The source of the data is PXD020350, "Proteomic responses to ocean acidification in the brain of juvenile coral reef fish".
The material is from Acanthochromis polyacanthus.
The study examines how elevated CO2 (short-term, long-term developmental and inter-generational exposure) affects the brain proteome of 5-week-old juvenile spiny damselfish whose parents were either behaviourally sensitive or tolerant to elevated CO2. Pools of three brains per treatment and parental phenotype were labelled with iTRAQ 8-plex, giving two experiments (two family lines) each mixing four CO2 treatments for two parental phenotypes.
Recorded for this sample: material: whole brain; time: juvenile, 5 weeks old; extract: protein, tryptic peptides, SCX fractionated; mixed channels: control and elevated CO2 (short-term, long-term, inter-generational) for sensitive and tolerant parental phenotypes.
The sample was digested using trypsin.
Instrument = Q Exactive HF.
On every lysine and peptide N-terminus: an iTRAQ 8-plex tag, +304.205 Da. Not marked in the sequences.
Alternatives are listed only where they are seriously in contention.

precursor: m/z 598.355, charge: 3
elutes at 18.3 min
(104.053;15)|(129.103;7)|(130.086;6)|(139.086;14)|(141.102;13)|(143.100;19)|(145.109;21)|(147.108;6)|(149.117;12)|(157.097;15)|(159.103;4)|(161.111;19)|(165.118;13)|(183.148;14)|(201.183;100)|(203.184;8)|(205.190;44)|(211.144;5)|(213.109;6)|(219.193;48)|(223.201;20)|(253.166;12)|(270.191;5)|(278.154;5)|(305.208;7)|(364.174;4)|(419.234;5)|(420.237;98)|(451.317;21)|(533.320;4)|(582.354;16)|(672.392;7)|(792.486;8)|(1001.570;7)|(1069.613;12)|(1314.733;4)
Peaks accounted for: 420.237 [b_1], 451.317 [y_1], 582.354 [y_2], 104.053 [imm. M], 792.486 [y_4], 672.392 [b_3-17], 1001.570 [b_7], 305.208 [tag ion], 533.320 [b_2]
Suggested sequence: DLRPGSAPLMK - very high, 99%
Formula: C65[13C]14H137N21[15N]2O21S | Share of listed intensity explained: 29% | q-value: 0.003